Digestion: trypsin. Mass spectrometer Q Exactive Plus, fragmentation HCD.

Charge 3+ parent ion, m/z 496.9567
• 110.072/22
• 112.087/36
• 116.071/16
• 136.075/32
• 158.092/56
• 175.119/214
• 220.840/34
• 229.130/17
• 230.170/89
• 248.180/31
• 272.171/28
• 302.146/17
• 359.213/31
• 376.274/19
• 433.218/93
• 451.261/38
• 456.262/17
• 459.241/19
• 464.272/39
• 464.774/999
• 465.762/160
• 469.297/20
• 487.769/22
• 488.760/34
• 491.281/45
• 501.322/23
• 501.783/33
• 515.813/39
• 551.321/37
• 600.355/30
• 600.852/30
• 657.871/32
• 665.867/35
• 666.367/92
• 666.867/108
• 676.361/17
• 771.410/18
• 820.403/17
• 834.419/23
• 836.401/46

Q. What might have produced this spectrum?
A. (tmt)-NDK(tmt)GEVVNR (confidence 0.99)

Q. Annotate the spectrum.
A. 112.087 immonium R-17 | 158.092 y1-17 | 175.119 y1 | 230.170 tag ion | 459.241 b2 | 491.281 parent-17^3 | 501.783 b5^2 | 515.813 y7^2 | 551.321 b6^2 | 600.852 b7^2 | 657.871 b8^2

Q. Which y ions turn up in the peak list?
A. y1 and y7.

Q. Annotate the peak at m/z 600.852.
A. m/z 600.852 is b7^2: the first 7 residues (NDKGEVV), charge 2+.

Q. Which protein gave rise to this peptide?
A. Formate dehydrogenase-N subunit alpha (fdnG, A0A6P1ZH23), residues 146 to 154.